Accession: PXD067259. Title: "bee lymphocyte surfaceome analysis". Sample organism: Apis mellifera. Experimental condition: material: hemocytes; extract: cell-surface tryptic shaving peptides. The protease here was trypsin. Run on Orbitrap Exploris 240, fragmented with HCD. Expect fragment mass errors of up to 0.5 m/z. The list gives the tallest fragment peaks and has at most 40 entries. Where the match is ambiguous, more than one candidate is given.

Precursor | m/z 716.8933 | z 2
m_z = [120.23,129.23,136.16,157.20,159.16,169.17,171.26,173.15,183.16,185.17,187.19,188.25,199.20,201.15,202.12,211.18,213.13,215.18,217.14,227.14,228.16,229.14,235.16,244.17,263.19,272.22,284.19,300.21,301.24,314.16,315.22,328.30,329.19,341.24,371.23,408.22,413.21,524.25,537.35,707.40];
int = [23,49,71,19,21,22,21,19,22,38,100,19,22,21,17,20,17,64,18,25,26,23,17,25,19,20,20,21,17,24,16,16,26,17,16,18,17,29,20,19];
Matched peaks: 120.23 -> imm. F, 129.23 -> y(1)-H2O, 187.19 -> a(2), 215.18 -> b(2), 300.21 -> a(3), 328.30 -> b(3), 408.22 -> y(3), 537.35 -> y(4), 707.40 -> y(6)
Candidate peptides:
#1 TLINNAVAVENFK (0.80)